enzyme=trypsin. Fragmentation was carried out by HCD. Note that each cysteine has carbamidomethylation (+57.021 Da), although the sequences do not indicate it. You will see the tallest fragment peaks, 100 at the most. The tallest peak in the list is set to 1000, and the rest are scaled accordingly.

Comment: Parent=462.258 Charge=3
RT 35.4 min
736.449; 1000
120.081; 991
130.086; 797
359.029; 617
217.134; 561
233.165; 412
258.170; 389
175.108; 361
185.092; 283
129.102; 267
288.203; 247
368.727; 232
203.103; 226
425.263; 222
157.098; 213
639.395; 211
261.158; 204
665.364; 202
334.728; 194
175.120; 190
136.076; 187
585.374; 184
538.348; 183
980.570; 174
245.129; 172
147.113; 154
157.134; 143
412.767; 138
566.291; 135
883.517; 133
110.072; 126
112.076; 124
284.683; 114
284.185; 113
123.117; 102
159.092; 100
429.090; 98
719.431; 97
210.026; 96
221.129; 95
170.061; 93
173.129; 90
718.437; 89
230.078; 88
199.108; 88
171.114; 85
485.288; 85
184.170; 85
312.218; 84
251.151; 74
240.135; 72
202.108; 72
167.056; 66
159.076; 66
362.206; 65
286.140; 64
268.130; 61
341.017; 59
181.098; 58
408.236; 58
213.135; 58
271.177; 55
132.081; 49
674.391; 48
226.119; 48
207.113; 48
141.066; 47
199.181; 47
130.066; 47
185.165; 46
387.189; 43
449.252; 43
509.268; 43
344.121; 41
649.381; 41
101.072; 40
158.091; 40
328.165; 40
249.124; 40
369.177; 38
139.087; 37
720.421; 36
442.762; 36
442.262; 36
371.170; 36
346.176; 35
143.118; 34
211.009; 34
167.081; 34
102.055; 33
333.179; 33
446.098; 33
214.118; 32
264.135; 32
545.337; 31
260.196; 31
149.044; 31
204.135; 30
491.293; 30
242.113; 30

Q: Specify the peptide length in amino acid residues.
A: Residues: 12.

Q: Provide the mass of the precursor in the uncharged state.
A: The m/z less the proton mass (1.00728), all multiplied by 3, is 1383.752 Da.

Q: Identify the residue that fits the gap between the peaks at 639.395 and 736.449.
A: The separation is 97.054, consistent with proline (P) at residue mass 97.053.

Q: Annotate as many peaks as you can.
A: y1 +R at 175.12, y2 +L at 288.20, y3 +H at 425.26, y3(2+) at 213.14, y4 +I at 538.35, y5 +T at 639.40, y6 +P at 736.45, y6(2+) at 368.73, y7 +F at 883.52, y7(2+) at 442.26, y8 +P at 980.57, b2 +TT at 203.10, y1-NH3 at 158.09, y2-NH3 at 271.18, y3-NH3 at 408.24, y6-H2O at 718.44, b2-H2O at 185.09, b3-H2O at 286.14, b4-H2O at 387.19, a2 at 175.11, internal-TPF-H2O at 328.17, internal-TPF at 346.18, internal-PTIH at 449.25, imm H at 110.07, imm F at 120.08, y7(2+) 13C at 442.76

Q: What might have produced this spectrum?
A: TTTTPFPTIHLR
Probability correct: 99%
Competing matches: n/a

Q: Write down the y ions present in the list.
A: y1, y2, y3, y4, y5, y6, y7 and y8.

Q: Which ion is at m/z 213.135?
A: The signal at m/z 213.135 corresponds to y3(2+), namely the last 3 residues (HLR), charge 2+.

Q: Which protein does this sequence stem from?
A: Protein MENT (MENT, Q9BUN1), residues 284 to 295.

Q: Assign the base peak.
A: That's y6 at m/z 736.449, in other words the last 6 residues (PTIHLR), charge 1+.